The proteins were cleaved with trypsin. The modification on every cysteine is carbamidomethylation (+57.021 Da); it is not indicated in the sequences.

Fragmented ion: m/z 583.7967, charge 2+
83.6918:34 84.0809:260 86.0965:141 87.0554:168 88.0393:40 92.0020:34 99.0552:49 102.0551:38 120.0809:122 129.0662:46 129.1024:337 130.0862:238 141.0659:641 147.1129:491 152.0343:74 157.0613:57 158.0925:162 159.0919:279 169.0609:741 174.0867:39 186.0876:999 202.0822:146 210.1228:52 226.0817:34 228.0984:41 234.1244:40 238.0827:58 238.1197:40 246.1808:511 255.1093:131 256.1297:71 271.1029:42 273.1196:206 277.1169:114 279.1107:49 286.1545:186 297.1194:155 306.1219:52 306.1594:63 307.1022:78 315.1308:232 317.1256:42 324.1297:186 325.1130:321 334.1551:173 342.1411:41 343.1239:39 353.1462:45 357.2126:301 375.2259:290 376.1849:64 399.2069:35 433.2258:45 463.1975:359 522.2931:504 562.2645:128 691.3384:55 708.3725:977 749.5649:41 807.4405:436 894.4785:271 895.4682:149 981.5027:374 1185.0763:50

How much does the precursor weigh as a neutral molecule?
Neutral mass = 2 × (m/z − 1.00728) = 1165.579 Da.

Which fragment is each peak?
147.1129 -> y1 +K, 246.1808 -> y2 +V, 375.2259 -> y3 +E, 522.2931 -> y4 +F, 708.3725 -> y5 +W, 807.4405 -> y6 +V, 894.4785 -> y7 +S, 981.5027 -> y8 +S, 186.0876 -> b2 +AN, 273.1196 -> b3 +S, 129.1024 -> y1-H2O, 130.0862 -> y1-NH3, 357.2126 -> y3-H2O, 169.0609 -> b2-NH3, 255.1093 -> b3-H2O, 342.1411 -> b4-H2O, 343.1239 -> b4-NH3, 158.0925 -> a2, 174.0867 -> int NS-CO, 202.0822 -> int NS, 277.1169 -> int FE, 286.1545 -> int VW, 306.1594 -> int WF-CO, 334.1551 -> int WF, 376.1849 -> int FEV, 433.2258 -> int VWF, 463.1975 -> int WFE, 562.2645 -> int VWFE, 84.0809 -> imm. K-NH3, 87.0554 -> imm. N, 102.0551 -> imm. E, 120.0809 -> imm. F, 159.0919 -> imm. W

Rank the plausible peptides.
ANSSVWFEVK
Est. probability: 99%

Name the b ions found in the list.
b2 and b3.